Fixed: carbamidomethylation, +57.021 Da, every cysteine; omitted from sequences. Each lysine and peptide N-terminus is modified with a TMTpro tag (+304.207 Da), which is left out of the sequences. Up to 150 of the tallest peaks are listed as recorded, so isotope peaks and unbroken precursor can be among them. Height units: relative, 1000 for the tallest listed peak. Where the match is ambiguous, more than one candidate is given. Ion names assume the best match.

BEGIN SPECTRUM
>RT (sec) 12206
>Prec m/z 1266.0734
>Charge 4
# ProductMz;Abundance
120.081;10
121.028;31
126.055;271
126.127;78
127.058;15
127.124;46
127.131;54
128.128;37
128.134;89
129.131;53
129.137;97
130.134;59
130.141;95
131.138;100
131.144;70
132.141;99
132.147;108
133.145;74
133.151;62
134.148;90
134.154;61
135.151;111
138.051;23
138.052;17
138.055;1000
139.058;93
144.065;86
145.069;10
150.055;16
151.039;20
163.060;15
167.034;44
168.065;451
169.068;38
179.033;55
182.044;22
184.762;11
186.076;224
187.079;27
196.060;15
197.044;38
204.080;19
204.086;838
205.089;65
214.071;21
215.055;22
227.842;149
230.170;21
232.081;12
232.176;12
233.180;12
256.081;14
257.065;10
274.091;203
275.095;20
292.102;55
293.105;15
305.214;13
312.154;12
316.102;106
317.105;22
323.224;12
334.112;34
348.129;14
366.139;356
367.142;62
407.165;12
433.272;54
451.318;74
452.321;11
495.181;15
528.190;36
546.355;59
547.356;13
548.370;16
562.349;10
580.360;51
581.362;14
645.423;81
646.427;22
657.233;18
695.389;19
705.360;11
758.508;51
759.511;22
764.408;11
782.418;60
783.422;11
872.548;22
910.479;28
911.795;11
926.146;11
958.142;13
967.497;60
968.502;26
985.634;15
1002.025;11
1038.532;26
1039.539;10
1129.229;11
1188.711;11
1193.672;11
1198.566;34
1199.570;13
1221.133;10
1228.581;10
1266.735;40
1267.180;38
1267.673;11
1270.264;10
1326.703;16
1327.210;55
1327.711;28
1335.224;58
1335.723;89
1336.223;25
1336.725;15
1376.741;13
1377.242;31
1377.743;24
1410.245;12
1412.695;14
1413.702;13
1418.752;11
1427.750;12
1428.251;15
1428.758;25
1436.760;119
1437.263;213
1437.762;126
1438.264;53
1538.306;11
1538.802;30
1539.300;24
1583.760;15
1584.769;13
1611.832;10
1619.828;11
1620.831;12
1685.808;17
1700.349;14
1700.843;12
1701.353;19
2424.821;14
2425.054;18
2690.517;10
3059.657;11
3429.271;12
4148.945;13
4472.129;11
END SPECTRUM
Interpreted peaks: y1 +K (451.32), y2 +E (580.36), y3 +D (695.39), y4 +S (782.42), y6 +GA (910.48), y7 +G (967.50), y8 +A (1038.53), y9 +C (1198.57), y11 +TL (1412.70), y13 +GN (1583.76), b1 +Q (433.27), b2 +L (546.36), b3 +V (645.42), b4 +L (758.51), b5 +N (872.55), b6 +L (985.63), y2-H2O (562.35), y4-H2O (764.41), oxonium HexNAc fragment (138.06), oxonium HexNAc fragment (144.07), oxonium HexNAc-2H2O (168.07), oxonium HexNAc-H2O (186.08), oxonium HexNAc (204.09), oxonium NeuAc-H2O (274.09), oxonium NeuAc (292.10), oxonium HexHexNAc (366.14), oxonium Hex2HexNAc (528.19), oxonium HexHexNAcNeuAc (657.23), Y0^2 (1335.22), Y1^2 (1436.76), Y2^2 (1538.31), Y4^2 (1700.35), tag ion (305.21), reporter ion (126.13), reporter ion (127.12), reporter ion (127.13), reporter ion (128.13), reporter ion (128.13), reporter ion (129.13), reporter ion (129.14), reporter ion (130.13), reporter ion (130.14), reporter ion (131.14), reporter ion (131.14), reporter ion (132.14), reporter ion (132.15), reporter ion (133.15), reporter ion (133.15), reporter ion (134.15), reporter ion (134.15), reporter ion (135.15), oxonium HexNAc fragment M+1 (139.06), oxonium HexNAc fragment M+1 (145.07), oxonium HexNAc-2H2O M+1 (169.07), oxonium HexNAc-H2O M+1 (187.08), oxonium HexNAc M+1 (205.09), oxonium NeuAc-H2O M+1 (275.10), oxonium NeuAc M+1 (293.11), oxonium HexHexNAc M+1 (367.14), y1 M+1 (452.32), b2 M+1 (547.36), y2 M+1 (581.36), b3 M+1 (646.43), b4 M+1 (759.51), y4 M+1 (783.42), y7 M+1 (968.50), y8 M+1 (1039.54), y9 M+1 (1199.57), Y0^2 M+1 (1335.72), Y0^2 M+2 (1336.22), Y0^2 M+3 (1336.73), y11 M+1 (1413.70), Y1^2 M+1 (1437.26), Y1^2 M+2 (1437.76), Y1^2 M+3 (1438.26), Y2^2 M+1 (1538.80), Y2^2 M+2 (1539.30), y13 M+1 (1584.77), Y4^2 M+1 (1700.84), Y4^2 M+2 (1701.35)
First choice: QLVLNLTGNTLCAGGASDEK plus an N-glycan near 2392 Da; its composition is open, 90%
Precursor neutral mass: 5060.264 Da

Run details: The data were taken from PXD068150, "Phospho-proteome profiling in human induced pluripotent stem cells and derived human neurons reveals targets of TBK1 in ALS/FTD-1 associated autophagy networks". Taxon: Homo sapiens. Sample conditions: method: TMTpro 18-plex, Orbitrap HCD MS2. Protease for the digest: trypsin. Fragment ions were generated by HCD.